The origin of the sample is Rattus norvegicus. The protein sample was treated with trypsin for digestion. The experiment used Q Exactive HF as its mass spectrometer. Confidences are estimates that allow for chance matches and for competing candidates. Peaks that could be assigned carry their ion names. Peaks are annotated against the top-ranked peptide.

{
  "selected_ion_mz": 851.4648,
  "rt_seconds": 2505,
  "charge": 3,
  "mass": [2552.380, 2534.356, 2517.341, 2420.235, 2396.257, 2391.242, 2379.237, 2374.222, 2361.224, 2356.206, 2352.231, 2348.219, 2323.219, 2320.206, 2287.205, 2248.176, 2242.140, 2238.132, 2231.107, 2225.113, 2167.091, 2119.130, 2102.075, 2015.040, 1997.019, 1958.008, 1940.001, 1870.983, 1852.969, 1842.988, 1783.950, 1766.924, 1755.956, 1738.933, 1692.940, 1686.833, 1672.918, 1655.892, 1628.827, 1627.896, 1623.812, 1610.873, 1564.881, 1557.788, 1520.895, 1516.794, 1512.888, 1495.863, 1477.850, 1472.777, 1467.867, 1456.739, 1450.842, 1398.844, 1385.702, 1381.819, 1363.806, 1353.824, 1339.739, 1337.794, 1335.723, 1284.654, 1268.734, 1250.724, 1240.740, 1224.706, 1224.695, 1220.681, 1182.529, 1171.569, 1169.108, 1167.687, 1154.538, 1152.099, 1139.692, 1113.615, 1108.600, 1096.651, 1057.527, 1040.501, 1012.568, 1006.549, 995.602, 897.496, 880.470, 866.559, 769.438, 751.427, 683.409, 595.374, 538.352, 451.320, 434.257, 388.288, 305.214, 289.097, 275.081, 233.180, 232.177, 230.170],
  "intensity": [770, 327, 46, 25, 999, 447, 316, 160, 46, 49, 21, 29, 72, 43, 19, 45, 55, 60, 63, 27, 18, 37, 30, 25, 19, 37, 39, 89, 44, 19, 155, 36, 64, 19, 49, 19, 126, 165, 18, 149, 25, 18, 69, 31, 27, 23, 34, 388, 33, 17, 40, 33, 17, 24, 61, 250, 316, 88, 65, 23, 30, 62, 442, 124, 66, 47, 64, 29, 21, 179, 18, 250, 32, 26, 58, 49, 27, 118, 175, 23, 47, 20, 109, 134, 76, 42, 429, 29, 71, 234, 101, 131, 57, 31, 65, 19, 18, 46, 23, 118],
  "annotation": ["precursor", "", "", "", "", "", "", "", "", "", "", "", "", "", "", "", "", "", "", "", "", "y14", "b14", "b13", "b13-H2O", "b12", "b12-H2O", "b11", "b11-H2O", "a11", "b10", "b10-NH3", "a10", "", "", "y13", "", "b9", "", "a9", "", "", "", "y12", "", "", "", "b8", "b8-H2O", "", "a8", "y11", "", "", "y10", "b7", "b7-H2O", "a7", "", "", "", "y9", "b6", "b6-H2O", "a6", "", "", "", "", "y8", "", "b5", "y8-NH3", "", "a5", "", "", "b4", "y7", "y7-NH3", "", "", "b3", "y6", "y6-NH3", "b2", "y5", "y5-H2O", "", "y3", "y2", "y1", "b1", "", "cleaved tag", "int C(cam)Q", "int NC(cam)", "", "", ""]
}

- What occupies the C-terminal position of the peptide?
  K, that is, lysine.

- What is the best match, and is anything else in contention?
  (tmtpro)-EK(tmtpro)ETATLNC(cam)QSSGSK(tmtpro)
ID confidence: 99%

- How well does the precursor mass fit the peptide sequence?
  Expected m/z 851.4651; deviation -0.3 ppm.

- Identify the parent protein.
  Cell adhesion molecule 3 (Cadm3, Q1WIM3), residues 142 to 156.